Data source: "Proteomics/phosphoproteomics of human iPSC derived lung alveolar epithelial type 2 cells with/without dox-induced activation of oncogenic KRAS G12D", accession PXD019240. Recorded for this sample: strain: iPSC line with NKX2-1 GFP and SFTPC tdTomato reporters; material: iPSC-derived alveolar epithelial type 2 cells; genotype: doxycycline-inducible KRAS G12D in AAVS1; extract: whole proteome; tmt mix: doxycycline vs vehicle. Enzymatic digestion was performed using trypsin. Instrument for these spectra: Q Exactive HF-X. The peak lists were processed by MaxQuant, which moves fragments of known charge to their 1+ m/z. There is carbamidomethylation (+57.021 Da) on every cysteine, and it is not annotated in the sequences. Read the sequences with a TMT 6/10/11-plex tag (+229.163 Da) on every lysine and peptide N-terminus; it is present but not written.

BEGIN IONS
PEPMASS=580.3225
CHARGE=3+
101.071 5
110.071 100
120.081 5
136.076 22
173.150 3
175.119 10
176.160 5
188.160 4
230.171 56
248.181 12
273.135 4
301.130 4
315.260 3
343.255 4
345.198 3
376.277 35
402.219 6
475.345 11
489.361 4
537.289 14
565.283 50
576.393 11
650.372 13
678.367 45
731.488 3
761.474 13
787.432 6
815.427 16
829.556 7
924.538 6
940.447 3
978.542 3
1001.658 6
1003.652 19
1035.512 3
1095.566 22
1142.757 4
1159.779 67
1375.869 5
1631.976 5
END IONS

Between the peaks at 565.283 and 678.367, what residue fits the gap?
The peaks are 113.084 apart, matching leucine or isoleucine (L/I) with residue mass 113.084.

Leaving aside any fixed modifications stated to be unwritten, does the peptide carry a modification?
Nope.

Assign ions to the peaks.
110.071  H immonium
230.171  intact tag
565.283  b3
678.367  b4
376.277  y1
136.076  Y immonium
815.427  b5
537.289  a3
761.474  y5
650.372  a4
576.393  y3
475.345  y2
924.538  y6
402.219  b2
787.432  a5
101.071  Q immonium
301.130  int HY
273.135  int HY-CO
345.198  b1
1035.512  b7

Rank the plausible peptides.
DGYIHYGQTVK
Chance of being right: 99%

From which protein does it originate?
Recombining binding protein suppressor of hairless (RBPJ, Q06330), residues 239 to 249.

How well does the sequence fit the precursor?
The calculated value is m/z 580.3225, and the resulting error is +0.1 ppm.